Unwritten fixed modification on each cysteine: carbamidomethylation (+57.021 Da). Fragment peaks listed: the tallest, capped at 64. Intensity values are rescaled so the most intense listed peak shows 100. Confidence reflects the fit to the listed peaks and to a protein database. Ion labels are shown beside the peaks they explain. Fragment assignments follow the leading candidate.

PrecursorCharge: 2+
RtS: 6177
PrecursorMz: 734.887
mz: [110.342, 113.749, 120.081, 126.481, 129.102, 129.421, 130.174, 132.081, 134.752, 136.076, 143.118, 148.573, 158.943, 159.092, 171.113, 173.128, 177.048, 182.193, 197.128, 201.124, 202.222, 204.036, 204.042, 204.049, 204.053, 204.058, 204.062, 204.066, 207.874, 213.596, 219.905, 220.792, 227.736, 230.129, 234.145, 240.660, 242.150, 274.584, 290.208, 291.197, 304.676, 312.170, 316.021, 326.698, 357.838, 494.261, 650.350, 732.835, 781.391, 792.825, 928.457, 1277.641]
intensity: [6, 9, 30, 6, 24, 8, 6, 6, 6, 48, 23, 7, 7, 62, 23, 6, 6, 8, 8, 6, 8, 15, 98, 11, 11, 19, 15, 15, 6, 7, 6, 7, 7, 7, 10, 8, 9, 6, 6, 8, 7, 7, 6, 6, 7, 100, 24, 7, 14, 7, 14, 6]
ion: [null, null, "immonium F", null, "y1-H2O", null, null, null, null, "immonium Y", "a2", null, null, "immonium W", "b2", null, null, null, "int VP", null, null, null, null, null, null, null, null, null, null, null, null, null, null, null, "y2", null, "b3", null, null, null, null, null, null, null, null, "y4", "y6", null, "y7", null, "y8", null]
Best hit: GLAWLFMGVPYSK, firm
Backbone bonds with an ion: 7 of 12
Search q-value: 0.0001
Observed mass: 1467.759 Da
Residues whose order the peaks leave open: G1-L2, W4-L5, G8-V9, P10-Y11, S12-K13

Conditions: Peptides were generated by digestion with trypsin. Run on Q Exactive.